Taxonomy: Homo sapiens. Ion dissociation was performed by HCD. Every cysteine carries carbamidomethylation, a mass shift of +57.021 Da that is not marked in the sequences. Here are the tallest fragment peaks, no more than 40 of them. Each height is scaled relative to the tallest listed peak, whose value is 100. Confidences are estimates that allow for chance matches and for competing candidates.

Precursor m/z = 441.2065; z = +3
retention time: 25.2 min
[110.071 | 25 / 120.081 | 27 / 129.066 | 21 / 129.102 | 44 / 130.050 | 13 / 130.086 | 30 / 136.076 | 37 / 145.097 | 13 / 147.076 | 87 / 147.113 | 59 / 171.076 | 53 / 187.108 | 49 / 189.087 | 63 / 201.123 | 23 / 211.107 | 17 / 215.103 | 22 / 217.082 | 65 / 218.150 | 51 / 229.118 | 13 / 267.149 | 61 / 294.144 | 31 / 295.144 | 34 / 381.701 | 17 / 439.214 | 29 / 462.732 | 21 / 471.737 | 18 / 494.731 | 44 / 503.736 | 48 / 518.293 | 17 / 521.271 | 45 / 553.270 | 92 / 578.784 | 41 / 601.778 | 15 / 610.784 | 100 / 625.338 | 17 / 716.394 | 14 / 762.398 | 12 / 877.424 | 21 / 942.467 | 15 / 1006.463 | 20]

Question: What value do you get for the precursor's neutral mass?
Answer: First m/z − 1.00728, then × 3: 1320.598 Da.

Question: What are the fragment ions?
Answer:
  147.113 y1
  218.150 y2
  625.338 y5
  762.398 y6
  381.701 y6^2
  877.424 y7
  439.214 y7^2
  1006.463 y8
  503.736 y8^2
  553.270 y9^2
  610.784 y10^2
  217.082 b2
  129.102 y1-18
  130.086 y1-17
  201.123 y2-17
  942.467 y8-64
  471.737 y8-64^2
  494.731 y8-18^2
  521.271 y9-64^2
  578.784 y10-64^2
  601.778 y10-18^2
  189.087 a2
  187.108 int(DV-28)
  211.107 int(VE-18)
  215.103 int(DV)
  229.118 int(VE)
  110.071 immonium H
  120.081 immonium F

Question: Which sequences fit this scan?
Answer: TDVEDHM[+15.9949]FIAK (confident, 99%)

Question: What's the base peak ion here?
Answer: The signal at m/z 610.784 is annotated y10^2: the last 10 residues (DVEDHMFIAK), charge 2+.

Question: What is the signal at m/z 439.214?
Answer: The ion y7^2 accounts for m/z 439.214: the last 7 residues (DHMFIAK), charge 2+.

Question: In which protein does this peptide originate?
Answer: Cytosolic 10-formyltetrahydrofolate dehydrogenase (ALDH1L1, O75891), residues 792 to 802.

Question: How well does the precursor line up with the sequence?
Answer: Taking 441.2079 as the calculated m/z, the error equals -3.3 ppm.